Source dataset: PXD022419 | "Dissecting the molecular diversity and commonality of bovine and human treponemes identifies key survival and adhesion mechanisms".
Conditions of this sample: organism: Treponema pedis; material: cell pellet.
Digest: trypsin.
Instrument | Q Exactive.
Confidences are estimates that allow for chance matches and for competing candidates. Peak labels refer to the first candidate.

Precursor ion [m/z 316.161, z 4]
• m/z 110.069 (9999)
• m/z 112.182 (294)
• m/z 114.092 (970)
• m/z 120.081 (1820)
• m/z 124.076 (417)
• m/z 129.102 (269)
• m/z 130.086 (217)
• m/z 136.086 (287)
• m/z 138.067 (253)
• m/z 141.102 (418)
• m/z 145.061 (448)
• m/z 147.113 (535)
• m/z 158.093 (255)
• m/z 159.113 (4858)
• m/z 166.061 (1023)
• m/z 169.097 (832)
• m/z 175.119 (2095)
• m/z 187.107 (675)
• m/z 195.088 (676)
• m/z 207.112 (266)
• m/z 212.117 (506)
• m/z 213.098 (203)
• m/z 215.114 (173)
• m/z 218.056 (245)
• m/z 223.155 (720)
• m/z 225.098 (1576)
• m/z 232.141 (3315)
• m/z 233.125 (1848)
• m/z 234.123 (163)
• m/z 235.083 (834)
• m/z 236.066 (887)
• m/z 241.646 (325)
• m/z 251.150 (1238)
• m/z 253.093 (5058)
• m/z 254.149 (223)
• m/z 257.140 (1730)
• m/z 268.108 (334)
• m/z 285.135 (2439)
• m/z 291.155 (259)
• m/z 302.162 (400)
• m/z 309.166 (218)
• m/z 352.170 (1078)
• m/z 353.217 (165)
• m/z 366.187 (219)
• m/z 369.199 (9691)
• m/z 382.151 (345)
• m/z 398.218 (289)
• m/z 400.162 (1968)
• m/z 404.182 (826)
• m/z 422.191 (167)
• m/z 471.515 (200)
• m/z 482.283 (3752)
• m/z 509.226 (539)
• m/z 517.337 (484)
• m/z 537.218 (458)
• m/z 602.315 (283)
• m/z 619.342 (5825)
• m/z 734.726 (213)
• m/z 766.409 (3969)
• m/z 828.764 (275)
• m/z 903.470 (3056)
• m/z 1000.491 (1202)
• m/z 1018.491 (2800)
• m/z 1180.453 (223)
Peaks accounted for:
ion	m/z
y1 +R	175.119
y2 +G	232.141
y3 +H	369.199
y4 +L	482.283
y4^2	241.646
y5 +H	619.342
y6 +F	766.409
y7 +H	903.470
y8 +D	1018.491
b2 +GS	145.061
y1-NH3	158.093
y2-NH3	215.114
y3-NH3	352.170
y5-NH3	602.315
y8-H2O	1000.491
internal-SV-CO	159.113
internal-SV-H2O	169.097
internal-SV	187.107
internal-HG	195.088
internal-HL-CO	223.155
internal-DH-CO	225.098
internal-HL	251.150
internal-DH	253.093
internal-HF-CO	257.140
internal-HF	285.135
internal-FHL	398.218
internal-DHF	400.162
internal-HFH	422.191
internal-DHFH	537.218
immonium F	120.081
Interpretation: GSVDHFHLHGR [almost certain]
Modifications: none
Formula: C55H80N20O15
Monoisotopic mass: 1260.6112 Da
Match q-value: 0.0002
Residues whose order the peaks leave open: G1-S2